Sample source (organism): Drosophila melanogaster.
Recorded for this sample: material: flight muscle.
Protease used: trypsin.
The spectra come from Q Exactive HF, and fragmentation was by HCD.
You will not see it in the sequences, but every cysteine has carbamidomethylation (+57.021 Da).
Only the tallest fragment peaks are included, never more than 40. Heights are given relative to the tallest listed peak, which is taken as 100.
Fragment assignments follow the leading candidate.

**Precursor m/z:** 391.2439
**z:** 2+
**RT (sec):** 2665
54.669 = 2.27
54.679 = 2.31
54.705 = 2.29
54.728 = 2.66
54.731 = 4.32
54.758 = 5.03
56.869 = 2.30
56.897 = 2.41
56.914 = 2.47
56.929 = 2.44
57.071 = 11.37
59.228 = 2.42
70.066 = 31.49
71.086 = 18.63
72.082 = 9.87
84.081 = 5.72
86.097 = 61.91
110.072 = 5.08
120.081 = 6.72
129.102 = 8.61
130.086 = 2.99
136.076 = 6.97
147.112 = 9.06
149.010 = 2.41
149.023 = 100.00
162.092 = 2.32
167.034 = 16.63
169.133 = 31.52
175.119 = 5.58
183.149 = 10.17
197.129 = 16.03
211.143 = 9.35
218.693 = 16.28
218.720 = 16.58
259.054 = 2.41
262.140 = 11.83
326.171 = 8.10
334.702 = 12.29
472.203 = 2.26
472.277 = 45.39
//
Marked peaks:
147.11  y1 +K
262.14  y2 +D
472.28  y4 +PL
334.70  y6 2+ +PV
211.14  b2 +LP
129.10  y1-H2O
130.09  y1-NH3
183.15  a2
326.17  internal PLD
70.07  immonium P
72.08  immonium V
84.08  immonium K-NH3
86.10  immonium L/I
First choice: LPVPLDK
Probability correct: 99%
Modifications: none
Elemental formula: C37H64N8O10
Monoisotopic mass: 780.4745 Da
Precursor error: -1.7 ppm
Bond coverage: 5 of 6
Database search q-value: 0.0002
Protein: Ubiquitin carboxyl-terminal hydrolase (Usp5, Q9VZU7)
Protein positions: 489-495
Organism: Drosophila melanogaster